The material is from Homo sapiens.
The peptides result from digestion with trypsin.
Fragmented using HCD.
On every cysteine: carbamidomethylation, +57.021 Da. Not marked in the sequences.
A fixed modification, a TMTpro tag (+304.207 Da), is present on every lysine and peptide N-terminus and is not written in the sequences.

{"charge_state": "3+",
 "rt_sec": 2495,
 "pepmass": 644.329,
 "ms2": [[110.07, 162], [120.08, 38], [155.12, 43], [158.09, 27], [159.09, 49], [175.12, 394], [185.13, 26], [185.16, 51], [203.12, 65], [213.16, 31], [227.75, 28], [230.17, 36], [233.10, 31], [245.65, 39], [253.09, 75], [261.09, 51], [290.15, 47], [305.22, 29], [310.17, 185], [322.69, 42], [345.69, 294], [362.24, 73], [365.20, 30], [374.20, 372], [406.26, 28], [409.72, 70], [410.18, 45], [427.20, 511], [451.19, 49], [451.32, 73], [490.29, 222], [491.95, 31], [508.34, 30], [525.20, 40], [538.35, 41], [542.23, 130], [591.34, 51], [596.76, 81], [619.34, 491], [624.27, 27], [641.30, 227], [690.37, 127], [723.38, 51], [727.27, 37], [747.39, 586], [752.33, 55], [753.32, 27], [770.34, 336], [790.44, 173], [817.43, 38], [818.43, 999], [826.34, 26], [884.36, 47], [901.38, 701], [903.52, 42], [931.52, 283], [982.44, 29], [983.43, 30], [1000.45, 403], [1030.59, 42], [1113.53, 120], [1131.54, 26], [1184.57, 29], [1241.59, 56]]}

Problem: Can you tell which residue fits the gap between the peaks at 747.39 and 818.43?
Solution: Subtraction gives 71.04, which matches the residue mass of alanine (A) (71.04).

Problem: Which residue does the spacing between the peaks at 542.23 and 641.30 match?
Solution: A residue mass of 99.07, that of valine (V), matches the observed gap of 99.07.

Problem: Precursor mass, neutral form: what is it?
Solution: A neutral mass of 1929.965 Da follows from (m/z − 1.00728) × 3.

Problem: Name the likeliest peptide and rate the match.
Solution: GQEAGALVMEVDHDR (0.90)

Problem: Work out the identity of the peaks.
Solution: 818.43 is b6 | 901.38 is y7 | 747.39 is b5 | 427.20 is y3 | 619.34 is b3 | 1000.45 is y8 | 175.12 is y1 | 770.34 is y6 | 931.52 is b7 | 641.30 is y5 | 490.29 is b2 | 790.44 is a6 | 110.07 is Imm-H | 542.23 is y4 | 690.37 is b4 | 1113.53 is y9 | 253.09 is int DH | 362.24 is b1 | 1241.59 is y11 | 752.33 is y6-H2O | 261.09 is int ME | 185.16 is int LV-CO | 591.34 is a3 | 451.19 is y7^2+ | 884.36 is y7-NH3 | 290.15 is y2 | 410.18 is y3-NH3 | 903.52 is a7 | 1030.59 is b8 | 525.20 is y4-NH3 | 213.16 is int LV | 233.10 is int ME-CO | 983.43 is y8-NH3 | 982.44 is y8-H2O | 1184.57 is y10 | 305.22 is tag ion | 753.32 is y6-NH3 | 624.27 is y5-NH3 | 158.09 is y1-NH3 | 185.13 is int AL